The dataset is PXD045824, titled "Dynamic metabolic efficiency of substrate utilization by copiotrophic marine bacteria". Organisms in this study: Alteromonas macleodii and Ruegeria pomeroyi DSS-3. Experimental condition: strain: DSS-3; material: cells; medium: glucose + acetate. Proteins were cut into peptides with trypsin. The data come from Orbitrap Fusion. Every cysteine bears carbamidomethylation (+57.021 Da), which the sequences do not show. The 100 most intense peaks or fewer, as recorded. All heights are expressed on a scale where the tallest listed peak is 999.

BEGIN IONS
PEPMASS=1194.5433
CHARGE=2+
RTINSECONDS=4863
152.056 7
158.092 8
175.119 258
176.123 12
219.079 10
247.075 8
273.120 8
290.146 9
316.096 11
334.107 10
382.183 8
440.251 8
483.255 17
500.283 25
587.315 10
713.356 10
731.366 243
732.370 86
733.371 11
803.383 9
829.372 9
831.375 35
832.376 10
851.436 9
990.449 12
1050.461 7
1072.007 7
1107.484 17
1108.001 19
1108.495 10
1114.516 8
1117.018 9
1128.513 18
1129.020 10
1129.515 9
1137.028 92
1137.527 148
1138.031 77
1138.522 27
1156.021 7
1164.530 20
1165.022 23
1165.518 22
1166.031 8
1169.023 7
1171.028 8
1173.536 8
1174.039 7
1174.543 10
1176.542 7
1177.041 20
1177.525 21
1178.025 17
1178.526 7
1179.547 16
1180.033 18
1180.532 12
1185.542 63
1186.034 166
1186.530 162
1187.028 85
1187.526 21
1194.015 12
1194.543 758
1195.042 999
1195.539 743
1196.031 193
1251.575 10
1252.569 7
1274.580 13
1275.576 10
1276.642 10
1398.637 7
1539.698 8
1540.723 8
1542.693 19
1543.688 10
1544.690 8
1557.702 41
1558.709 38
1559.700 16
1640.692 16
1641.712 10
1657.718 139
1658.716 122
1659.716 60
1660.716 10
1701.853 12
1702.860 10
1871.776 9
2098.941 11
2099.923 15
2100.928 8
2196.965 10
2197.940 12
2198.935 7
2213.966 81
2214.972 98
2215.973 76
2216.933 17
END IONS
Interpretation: DMSVQNRPWHFGSDGSSPIDR
Reliability: 0.99
Mods: none; Molecular formula: C101H150N32O34S; Calculated monoisotopic mass: 2387.0713 Da; Mass error: +0.3 ppm; From protein: Lipoprotein, putative (SPO0076, Q5LWN5); Organism: Ruegeria pomeroyi; Order taken from the database: V4-R7, P8-W9, G12-S13, G15-S16, P18-I19
Interpreted peaks: 158.092 is y(1)-NH3; 175.119 is y(1); 176.123 is y(1)+i; 219.079 is a(2); 247.075 is b(2); 273.120 is y(2)-NH3; 290.146 is y(2); 316.096 is b(3)-H2O; 334.107 is b(3); 483.255 is y(4)-NH3; 500.283 is y(4); 587.315 is y(5); 713.356 is y(7)-H2O; 731.366 is y(7); 732.370 is y(7)+i; 733.371 is y(7)+2i; 803.383 is a(7); 829.372 is b(14)^2; 831.375 is b(7); 832.376 is b(7)+i; 990.449 is y(10); 1107.484 is b(20)^2; 1114.516 is b(9); 1128.513 is y(20)-NH3^2; 1129.020 is y(20)-NH3^2+i; 1129.515 is y(20)-NH3^2+2i; 1137.028 is y(20)^2; 1137.527 is y(11); 1138.522 is y(11)+i; 1185.542 is p-H2O^2; 1186.034 is p-NH3^2; 1186.530 is p-NH3^2+i; 1187.028 is p-NH3^2+2i; 1187.526 is p-NH3^2+3i; 1194.543 is p^2; 1195.042 is p^2+i; 1195.539 is p^2+2i; 1196.031 is p^2+3i; 1251.575 is b(10); 1252.569 is b(10)+i; 1274.580 is y(12); 1275.576 is y(12)+i; 1398.637 is b(11); 1539.698 is y(14)-H2O; 1542.693 is b(13); 1543.688 is b(13)+i; 1544.690 is b(13)+2i; 1557.702 is y(14); 1558.709 is y(14)+i; 1559.700 is y(14)+2i; 1640.692 is b(14)-NH3; 1657.718 is b(14); 1658.716 is b(14)+i; 1659.716 is b(14)+2i; 1660.716 is b(14)+3i; 1871.776 is b(17)-NH3; 2098.941 is b(19); 2196.965 is b(20)-NH3; 2213.966 is b(20); 2214.972 is b(20)+i; 2215.973 is b(20)+2i